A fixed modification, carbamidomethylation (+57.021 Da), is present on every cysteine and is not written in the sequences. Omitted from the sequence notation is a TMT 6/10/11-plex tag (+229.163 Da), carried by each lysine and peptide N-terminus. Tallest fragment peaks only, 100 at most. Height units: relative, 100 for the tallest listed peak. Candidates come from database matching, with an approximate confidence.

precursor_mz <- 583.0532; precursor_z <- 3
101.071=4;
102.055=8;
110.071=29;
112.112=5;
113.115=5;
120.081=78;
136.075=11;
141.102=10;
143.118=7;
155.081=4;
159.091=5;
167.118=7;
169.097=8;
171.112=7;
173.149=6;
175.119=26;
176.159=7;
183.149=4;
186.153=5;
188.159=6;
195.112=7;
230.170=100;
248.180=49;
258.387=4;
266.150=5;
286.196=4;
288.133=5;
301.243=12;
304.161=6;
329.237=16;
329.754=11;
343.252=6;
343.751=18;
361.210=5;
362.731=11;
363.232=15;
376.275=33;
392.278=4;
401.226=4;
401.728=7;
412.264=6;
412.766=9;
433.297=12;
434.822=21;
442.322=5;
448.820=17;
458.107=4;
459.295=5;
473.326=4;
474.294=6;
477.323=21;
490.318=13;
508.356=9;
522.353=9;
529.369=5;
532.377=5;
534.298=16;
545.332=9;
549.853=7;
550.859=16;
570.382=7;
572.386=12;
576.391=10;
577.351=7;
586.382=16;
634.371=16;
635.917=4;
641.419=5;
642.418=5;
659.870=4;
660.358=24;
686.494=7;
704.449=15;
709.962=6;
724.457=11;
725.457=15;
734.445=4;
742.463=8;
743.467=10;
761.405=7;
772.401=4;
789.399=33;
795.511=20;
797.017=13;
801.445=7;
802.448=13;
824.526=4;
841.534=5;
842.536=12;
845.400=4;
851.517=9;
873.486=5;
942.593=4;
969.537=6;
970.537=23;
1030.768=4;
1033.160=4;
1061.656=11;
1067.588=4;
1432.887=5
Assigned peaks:
y1: 376.275
y2: 433.297
y9++: 709.962
b1: 329.237
b5: 743.467
b6++: 550.859
b5-H2O: 725.457
a1: 301.243
imm. F: 120.081
cleaved tag: 230.170
Peptide matches:
1. VGFPLKLTGK - 70%
Neutral mass: 1746.138 Da
Likely co-fragmented peptide: VLQATVVAVGSGGK [z=3] - b2 442.322, y3 490.318, b3 570.382, y4 577.351, y5 634.371, b4 641.419, b5 742.463, b6 841.534

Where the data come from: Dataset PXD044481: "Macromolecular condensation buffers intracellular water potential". The biological material was derived from Mus musculus. Recorded for this sample: material: primary lung fibroblasts; tmt channels: control, hypoosmotic, hyperosmotic, low temperature, high temperature (duplicates) mixed in one run. The digesting enzyme was trypsin. Spectra were recorded on Q Exactive using HCD fragmentation.